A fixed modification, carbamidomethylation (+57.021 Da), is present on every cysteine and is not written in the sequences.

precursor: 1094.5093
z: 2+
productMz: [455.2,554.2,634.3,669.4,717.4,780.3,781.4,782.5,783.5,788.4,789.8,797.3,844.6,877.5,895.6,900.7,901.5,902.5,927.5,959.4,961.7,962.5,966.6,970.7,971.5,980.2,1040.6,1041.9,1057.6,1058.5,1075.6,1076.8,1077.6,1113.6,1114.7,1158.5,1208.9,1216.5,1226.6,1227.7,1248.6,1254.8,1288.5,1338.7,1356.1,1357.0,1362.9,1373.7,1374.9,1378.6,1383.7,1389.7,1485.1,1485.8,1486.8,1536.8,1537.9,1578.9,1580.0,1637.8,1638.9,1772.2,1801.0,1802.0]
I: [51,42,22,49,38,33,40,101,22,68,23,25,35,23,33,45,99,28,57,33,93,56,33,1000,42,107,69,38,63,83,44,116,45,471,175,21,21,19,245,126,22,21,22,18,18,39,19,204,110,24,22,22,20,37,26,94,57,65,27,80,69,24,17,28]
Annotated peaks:
mz,ion
554.2,y4+
717.4,y5+ +Y
788.4,y6+ +A
901.5,y7+ +I
1113.6,y9+ +PD
1226.6,y10+ +L
1373.7,y11+ +F
1536.8,y12+ +Y
1637.8,y13+ +T
1801.0,y14+ +Y
980.2,y16++ +GT
1075.6,b9+
634.3,b6-H2O+
797.3,b7-H2O+
1057.6,b9-H2O+
1058.5,b9-NH3+
1383.7,b12-NH3+
902.5,y7+ isotope
1114.7,y9+ isotope
1227.7,y10+ isotope
1374.9,y11+ isotope
1537.9,y12+ isotope
1638.9,y13+ isotope
Proposed sequence: NDGTYTYFLPDIAYHFDK(+8)
Confidence: very strong
Lower-ranked matches: none
Mods: a heavy SILAC label on K18 | Calculated monoisotopic mass: 2187.0040 Da | Intensity explained: 48% | Backbone bonds with an ion: 11 of 17 | Species: Staphylococcus aureus | Precursor neutral mass: 2187.004 Da | Order taken from the database: N1-D2, G3-T4, P10-D11, H15-K18

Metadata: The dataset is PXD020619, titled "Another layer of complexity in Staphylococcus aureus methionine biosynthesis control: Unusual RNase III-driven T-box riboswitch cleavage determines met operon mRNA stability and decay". Source organism: Staphylococcus aureus subsp. aureus str. Newman. Cleavage enzyme: trypsin. The fragment scans are low resolution (about ±0.5 m/z).